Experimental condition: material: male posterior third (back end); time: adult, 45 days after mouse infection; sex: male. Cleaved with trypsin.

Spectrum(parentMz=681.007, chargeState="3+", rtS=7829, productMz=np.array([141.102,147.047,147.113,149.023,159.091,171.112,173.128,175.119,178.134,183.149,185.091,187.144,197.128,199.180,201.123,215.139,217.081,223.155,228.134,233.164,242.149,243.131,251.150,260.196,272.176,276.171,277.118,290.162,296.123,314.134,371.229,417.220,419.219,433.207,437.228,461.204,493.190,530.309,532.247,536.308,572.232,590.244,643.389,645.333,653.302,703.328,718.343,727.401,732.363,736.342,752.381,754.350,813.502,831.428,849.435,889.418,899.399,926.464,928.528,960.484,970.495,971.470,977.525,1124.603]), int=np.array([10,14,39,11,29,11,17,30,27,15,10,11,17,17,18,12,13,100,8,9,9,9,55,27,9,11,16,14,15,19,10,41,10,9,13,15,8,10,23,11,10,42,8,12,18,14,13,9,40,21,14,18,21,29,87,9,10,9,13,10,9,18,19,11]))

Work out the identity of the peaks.
y1 +K 147.113; y2 +I 260.196; y4 +FE 536.308; y6 +SE 752.381; y7 +P 849.435; y8 +K 977.525; y9 +F 1124.603; b2 +HI 251.150; b3 +W 437.228; b5 +TD 653.302; b6 +T 754.350; y3-H2O 371.229; y7-H2O 831.428; b3-H2O 419.219; b6-H2O 736.342; b7-H2O 899.399; a2 223.155; internal PS 185.091; internal EI-CO 215.139; internal TD 217.081; internal EI 243.131; internal FK 276.171; internal EF 277.118; internal PSE-H2O 296.123; internal PSE 314.134; internal PSEF 461.204; internal SEFE 493.190; internal PSEFE 590.244; internal PSEFEI 703.328; imm. W 159.091

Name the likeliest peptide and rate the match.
{"HIWTDTYFKPSEFEIK": "99%"}

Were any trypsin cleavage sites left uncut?
Zero.

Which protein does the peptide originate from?
Dolichyl-diphosphooligosaccharide--protein glycosyltransferase subunit 2 (G4LWX4), residues 313 to 328.

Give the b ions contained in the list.
b2, b3, b5 and b6.